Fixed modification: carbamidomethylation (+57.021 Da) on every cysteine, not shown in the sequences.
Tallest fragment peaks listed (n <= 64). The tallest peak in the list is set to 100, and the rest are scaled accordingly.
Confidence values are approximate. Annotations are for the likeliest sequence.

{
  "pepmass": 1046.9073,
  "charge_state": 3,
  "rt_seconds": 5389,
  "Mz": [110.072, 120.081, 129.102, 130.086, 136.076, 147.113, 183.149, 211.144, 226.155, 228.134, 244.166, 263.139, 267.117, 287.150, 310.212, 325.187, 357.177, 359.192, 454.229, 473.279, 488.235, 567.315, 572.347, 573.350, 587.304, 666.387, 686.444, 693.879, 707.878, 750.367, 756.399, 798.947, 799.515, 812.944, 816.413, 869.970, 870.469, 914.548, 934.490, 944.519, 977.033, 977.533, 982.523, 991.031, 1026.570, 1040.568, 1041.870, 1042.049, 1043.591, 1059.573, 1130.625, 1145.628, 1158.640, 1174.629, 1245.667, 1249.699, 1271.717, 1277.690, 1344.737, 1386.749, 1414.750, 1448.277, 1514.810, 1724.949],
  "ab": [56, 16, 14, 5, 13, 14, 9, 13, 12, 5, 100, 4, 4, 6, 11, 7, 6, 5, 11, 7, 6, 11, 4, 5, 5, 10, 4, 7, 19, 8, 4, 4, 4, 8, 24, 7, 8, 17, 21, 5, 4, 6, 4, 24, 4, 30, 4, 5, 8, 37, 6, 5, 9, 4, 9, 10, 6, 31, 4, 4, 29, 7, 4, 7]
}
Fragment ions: no ion series assigned
Best match: no confident match
Neutral mass: 3137.700 Da

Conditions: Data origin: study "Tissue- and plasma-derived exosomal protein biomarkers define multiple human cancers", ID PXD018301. Species in the dataset: Homo sapiens and Mus musculus. Sample conditions: strain: 4T1 (breast cancer cell line); material: exosomes from cell culture supernatant; extract: sequential ultracentrifugation, tryptic digest. The sample was digested using trypsin. Ions fragmented via HCD.